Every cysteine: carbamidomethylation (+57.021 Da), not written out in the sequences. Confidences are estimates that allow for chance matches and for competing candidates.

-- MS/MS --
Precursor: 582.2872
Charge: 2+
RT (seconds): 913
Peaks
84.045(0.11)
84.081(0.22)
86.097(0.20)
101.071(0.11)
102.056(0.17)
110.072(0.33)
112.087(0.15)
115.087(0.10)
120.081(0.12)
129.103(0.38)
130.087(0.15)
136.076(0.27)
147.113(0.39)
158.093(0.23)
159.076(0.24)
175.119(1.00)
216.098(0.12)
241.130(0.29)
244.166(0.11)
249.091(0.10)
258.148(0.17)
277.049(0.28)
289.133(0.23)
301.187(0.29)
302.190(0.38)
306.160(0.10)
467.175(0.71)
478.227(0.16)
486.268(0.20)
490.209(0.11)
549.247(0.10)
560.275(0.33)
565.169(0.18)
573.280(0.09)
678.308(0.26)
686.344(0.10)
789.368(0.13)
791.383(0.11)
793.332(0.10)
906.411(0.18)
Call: TRLDAESSER
P(correct): 0.99
Modified residues: none
Elemental formula: C45H78N16O20
Monoisotopic mass: 1162.5578 Da
Bonds covered: 5 of 9
From protein: Non-muscle myosin heavy chain II (nmy-2, Q22869)
Observed mass: 1162.560 Da
Order not fixed by the main ion series: T1-R2, A5-E6, S7-E9
Ions assigned:
84.05 → imm. E-H2O
86.10 → imm. L/I
102.06 → imm. E
112.09 → imm. R-NH3
158.09 → y1-NH3
175.12 → y1
241.13 → b2-NH3
478.23 → y4
486.27 → b4
573.28 → precursor-H2O^2
678.31 → y6
686.34 → b6
793.33 → y7
906.41 → y8

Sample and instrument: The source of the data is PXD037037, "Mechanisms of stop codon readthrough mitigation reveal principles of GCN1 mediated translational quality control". Organisms in this study: Caenorhabditis elegans and Homo sapiens. Digest: trypsin. Tandem mass spectra were obtained on Q Exactive HF by means of HCD fragmentation.